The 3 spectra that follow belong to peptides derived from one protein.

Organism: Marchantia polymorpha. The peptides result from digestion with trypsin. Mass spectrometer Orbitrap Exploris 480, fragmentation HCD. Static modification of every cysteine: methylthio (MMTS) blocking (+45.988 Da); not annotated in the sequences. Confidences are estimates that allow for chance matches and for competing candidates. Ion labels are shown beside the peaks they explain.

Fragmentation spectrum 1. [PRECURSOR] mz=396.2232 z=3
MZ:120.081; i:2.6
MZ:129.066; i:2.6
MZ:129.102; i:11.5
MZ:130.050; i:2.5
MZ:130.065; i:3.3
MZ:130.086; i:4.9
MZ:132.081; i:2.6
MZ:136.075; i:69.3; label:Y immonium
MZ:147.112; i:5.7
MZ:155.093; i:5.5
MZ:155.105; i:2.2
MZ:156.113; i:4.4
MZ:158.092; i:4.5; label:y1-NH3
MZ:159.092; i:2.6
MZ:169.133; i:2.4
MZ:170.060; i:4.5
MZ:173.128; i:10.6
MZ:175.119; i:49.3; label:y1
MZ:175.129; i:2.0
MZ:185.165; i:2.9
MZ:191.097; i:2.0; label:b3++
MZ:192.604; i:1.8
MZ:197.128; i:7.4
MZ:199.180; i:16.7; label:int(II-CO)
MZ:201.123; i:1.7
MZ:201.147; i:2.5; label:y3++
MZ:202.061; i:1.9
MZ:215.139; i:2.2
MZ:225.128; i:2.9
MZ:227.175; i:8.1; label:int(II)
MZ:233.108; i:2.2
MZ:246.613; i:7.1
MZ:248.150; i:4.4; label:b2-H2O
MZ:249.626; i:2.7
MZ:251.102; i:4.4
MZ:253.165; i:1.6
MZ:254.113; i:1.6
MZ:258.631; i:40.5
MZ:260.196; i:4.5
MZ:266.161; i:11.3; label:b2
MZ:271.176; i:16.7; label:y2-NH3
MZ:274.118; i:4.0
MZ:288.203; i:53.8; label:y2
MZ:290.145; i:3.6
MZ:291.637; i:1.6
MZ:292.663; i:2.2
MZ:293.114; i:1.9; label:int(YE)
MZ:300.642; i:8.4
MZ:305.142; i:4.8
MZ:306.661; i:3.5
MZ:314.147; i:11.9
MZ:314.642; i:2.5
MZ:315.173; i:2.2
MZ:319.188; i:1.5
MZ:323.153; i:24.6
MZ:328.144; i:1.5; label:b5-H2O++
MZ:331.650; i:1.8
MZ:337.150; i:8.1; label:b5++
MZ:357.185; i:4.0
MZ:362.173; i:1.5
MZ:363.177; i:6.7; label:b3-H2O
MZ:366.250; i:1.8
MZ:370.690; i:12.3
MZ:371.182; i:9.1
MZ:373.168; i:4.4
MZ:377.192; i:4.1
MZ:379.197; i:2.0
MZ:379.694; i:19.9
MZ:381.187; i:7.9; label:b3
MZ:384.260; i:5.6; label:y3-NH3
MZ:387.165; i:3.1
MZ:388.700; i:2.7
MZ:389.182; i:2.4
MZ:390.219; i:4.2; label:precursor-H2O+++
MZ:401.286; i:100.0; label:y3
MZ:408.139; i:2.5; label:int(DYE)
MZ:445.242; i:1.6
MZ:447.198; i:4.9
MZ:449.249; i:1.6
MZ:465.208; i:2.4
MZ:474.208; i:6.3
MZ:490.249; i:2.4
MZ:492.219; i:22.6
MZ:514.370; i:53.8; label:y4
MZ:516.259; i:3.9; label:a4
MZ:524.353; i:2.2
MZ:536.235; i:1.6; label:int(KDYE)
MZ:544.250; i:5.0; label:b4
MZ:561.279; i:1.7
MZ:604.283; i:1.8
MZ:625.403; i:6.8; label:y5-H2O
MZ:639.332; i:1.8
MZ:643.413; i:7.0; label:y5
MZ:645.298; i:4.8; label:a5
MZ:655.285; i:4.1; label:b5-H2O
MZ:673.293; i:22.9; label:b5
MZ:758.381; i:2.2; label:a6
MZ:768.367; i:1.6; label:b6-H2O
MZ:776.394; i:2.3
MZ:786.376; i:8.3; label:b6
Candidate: HKDYEIIIR (prob. 99%)

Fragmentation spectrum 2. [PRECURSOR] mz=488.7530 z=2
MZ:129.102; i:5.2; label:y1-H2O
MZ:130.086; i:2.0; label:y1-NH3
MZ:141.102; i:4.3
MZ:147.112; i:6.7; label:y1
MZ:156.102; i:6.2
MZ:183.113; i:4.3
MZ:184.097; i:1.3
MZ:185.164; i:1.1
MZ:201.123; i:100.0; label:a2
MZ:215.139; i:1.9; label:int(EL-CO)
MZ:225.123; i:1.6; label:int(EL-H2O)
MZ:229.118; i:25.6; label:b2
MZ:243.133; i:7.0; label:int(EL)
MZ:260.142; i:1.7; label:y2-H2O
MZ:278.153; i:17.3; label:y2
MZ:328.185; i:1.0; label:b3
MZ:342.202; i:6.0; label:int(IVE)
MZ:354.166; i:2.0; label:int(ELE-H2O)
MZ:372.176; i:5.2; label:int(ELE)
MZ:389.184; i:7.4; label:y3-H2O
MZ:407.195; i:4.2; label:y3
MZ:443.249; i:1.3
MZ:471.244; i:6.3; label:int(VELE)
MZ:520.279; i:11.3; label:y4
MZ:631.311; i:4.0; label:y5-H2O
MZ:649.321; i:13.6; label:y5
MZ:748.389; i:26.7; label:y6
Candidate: DIVELEMK (prob. 99%)

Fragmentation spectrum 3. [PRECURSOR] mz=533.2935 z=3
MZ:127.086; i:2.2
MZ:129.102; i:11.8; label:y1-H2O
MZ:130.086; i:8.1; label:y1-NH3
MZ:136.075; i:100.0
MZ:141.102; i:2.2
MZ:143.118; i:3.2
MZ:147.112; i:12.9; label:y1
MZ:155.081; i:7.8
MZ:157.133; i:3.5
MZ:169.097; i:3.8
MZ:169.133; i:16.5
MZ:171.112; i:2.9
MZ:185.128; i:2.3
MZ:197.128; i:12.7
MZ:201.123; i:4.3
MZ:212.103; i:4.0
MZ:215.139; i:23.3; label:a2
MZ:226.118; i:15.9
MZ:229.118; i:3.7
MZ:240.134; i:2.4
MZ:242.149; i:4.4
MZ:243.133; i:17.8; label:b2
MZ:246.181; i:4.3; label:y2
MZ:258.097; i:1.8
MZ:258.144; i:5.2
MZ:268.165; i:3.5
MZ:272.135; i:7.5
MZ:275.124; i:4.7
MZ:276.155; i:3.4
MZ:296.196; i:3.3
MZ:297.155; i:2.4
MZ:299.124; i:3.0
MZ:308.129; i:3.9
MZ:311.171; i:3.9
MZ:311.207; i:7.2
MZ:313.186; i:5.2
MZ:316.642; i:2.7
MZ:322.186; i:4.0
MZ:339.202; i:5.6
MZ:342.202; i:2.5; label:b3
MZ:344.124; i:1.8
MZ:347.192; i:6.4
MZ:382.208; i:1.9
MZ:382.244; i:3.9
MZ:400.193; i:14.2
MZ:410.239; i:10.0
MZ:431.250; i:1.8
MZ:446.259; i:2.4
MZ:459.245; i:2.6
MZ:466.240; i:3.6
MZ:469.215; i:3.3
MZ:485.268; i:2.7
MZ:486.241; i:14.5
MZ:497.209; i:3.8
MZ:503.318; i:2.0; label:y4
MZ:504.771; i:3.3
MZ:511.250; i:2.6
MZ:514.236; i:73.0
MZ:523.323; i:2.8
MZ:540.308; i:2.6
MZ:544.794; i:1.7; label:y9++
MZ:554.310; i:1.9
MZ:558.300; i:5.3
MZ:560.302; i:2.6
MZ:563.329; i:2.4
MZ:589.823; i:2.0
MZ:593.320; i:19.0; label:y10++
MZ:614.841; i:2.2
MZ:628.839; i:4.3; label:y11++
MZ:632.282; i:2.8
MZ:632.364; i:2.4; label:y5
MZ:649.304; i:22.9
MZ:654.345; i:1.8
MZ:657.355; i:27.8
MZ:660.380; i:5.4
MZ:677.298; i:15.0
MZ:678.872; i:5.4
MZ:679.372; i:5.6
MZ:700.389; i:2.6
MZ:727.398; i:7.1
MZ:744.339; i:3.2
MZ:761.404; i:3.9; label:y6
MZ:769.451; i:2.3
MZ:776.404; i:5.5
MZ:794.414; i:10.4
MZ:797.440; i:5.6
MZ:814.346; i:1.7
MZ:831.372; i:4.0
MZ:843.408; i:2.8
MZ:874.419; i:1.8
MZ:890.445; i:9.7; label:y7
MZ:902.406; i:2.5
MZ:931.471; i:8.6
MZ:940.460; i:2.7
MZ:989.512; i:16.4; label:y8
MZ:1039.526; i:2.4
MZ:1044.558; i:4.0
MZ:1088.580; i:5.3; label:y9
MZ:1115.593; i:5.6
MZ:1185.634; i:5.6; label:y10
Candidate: LEVAPVVEEEKEVK (prob. 99%)
Probable second peptide in the scan: RDQNYPGAIAIHHPNVAEK, 4+, precursor 533.27. Ions: b2 at 272.14, y2 at 276.16, y3 at 347.19, b3 at 400.19, y4 at 446.26, b4 at 514.24, y5 at 560.30, y6 at 657.36, b5 at 677.30, y7 at 794.41, b7 at 831.37, b8 at 902.41, y8 at 931.47, y9 at 1044.56, y10 at 1115.59

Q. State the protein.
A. Biotin carboxyl carrier protein of acetyl-CoA carboxylase (AXG93_3932s1090, A0A176VKB0).

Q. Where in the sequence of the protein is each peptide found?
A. LEVAPVVEEEKEVK (72-85), DIVELEMK (117-124), HKDYEIIIR (125-133).

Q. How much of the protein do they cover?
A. 11% of the sequence (31 out of 275 residues).